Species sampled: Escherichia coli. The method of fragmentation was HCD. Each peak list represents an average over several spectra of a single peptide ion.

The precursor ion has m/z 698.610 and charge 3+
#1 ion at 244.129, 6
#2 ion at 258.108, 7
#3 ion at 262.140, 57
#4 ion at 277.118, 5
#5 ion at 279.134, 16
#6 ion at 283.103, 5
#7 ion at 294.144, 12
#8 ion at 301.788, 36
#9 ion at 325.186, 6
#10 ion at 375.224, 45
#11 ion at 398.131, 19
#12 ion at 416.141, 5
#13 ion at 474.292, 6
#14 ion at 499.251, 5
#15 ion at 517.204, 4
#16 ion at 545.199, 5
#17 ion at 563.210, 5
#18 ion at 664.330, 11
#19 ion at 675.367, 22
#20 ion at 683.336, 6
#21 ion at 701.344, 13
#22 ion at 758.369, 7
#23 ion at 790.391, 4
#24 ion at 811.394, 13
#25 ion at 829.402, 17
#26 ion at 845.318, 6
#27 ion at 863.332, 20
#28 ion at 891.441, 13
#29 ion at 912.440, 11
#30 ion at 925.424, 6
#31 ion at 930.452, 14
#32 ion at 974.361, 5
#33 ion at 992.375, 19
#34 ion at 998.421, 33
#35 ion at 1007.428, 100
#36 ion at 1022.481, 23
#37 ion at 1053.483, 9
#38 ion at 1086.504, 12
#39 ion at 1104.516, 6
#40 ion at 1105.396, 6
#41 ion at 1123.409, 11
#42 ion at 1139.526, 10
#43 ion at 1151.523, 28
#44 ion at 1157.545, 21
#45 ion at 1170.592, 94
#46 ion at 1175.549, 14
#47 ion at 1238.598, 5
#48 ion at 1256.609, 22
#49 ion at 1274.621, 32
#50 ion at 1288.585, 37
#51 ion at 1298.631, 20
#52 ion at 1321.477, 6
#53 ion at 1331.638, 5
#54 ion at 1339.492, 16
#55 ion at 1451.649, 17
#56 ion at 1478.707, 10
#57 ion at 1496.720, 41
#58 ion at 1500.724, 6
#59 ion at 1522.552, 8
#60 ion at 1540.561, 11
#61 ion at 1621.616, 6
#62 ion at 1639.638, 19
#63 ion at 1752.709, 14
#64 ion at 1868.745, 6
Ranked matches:
1) EGNDFYHEMT[+79.9663]DSNVIDK (fair, 75%)
2) EGNDFY[+79.9663]HEMTDSNVIDK (speculative, 25%)
The fragments leave the site open.
Taxon: Escherichia coli
Peak labels for the first candidate: 262.140 = y2, 375.224 = y3, 675.367 = y6, 863.332 = b7, 992.375 = b8, 398.131 = b4-H2O, 1123.409 = b9, 1522.552 = b13-H3PO4, 845.318 = b7-H2O, 1321.477 = b11-H3PO4, 1621.616 = b14-H3PO4, 244.129 = y2-H2O, 1105.396 = b9-H2O, 474.292 = y4, 545.199 = b5-H2O, 974.361 = b16^2, 563.210 = b5, 283.103 = b3-H2O, 416.141 = b4, 790.391 = y7